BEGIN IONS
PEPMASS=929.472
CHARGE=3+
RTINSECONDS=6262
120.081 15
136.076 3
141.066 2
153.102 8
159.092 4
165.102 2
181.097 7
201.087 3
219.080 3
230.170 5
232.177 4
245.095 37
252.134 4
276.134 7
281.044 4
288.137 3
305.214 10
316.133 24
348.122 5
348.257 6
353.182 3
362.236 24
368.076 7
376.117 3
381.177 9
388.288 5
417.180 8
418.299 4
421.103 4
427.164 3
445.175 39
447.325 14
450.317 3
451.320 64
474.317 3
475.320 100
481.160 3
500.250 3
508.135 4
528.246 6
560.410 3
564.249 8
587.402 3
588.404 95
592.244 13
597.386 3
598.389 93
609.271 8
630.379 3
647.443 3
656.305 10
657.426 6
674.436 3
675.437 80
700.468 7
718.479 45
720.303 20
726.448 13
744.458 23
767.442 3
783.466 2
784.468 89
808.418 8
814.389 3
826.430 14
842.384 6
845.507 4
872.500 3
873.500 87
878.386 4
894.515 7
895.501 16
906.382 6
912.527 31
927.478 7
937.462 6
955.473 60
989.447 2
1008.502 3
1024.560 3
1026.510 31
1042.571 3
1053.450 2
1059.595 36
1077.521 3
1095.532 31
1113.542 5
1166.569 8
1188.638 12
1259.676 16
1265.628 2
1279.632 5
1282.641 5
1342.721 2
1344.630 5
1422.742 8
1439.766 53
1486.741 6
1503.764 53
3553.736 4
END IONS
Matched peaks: 451.320: y1 | 598.389: y2 | 784.468: y3 | 912.527: y4 | 1059.595: y5 | 1188.638: y6 | 1259.676: y7 | 1503.764: y9 | 362.236: b1 | 475.320: b2 | 588.404: b3 | 675.437: b4 | 826.430: b5 | 955.473: b6 | 1026.510: b7 | 1113.542: b8 | 767.442: y3-NH3 | 894.515: y4-H2O | 895.501: y4-NH3 | 1042.571: y5-NH3 | 1342.721: y8-CH4SO | 1439.766: y9-CH4SO | 1486.741: y9-NH3 | 657.426: b4-H2O | 808.418: b5-H2O | 937.462: b6-H2O | 1008.502: b7-H2O | 1095.532: b8-H2O | 1166.569: b9-H2O | 1265.628: b10-H2O | 447.325: a2 | 560.410: a3 | 647.443: a4 | 927.478: a6 | 201.087: internal EA | 219.080: internal M(ox)A | 245.095: internal PM(ox) | 276.134: internal FQ | 281.044: internal C(triox)E | 316.133: internal PM(ox)A | 348.122: internal M(ox)AE | 368.076: internal SC(triox)E | 445.175: internal PM(ox)AE | 481.160: internal LSC(triox)E | 592.244: internal PM(ox)AEF | 720.303: internal PM(ox)AEFQ | 120.081: immonium F | 159.092: immonium W | 305.214: cleaved tag
Matches:
1. (tmtpro)-GILSC(triox)EASAVPM(ox)AEFQWFK(tmtpro) [0.80]
2. (tmtpro)-GILSC(triox)EASAVP(ox)MAEFQWFK(tmtpro) [0.10]
These differ only in where the modification sits.
From protein: Opioid-binding protein/cell adhesion molecule (Opcml, P32736)
Position in protein: 240-258
Measured neutral mass: 2785.394 Da

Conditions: Sample source (organism): Rattus norvegicus. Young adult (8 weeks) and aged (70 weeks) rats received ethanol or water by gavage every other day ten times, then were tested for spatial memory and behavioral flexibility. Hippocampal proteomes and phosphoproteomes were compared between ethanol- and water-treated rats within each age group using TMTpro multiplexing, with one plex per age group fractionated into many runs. Experimental condition: material: hippocampus; time: aged (70 weeks old at start); tmt mix: ethanol gavage and water gavage rats; fraction: 6. Enzyme used for proteolysis: trypsin. Instrument | Q Exactive HF.